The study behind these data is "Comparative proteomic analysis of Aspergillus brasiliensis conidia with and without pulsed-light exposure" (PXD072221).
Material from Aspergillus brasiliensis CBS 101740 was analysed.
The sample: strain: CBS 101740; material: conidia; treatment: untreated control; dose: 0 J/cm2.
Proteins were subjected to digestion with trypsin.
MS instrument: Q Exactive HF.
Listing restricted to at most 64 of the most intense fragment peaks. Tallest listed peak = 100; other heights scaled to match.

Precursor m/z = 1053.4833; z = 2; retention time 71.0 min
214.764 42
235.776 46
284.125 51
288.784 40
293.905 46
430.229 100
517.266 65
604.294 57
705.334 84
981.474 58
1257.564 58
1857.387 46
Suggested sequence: GSFSQLNDFEIYTSSPADK (confidence 0.90)
Theoretical neutral mass: 2104.9589 Da
Precursor error: -3.3 ppm
Backbone bonds with an ion: 5 of 18
Taxon: Aspergillus brasiliensis
Neutral mass: 2104.952 Da
Residues whose order the peaks leave open: G1-E10, I11-Y12, P16-K19
Fragment matches:
430.229  y4
517.266  y5
604.294  y6
705.334  y7
981.474  y9
284.125  internal-PAD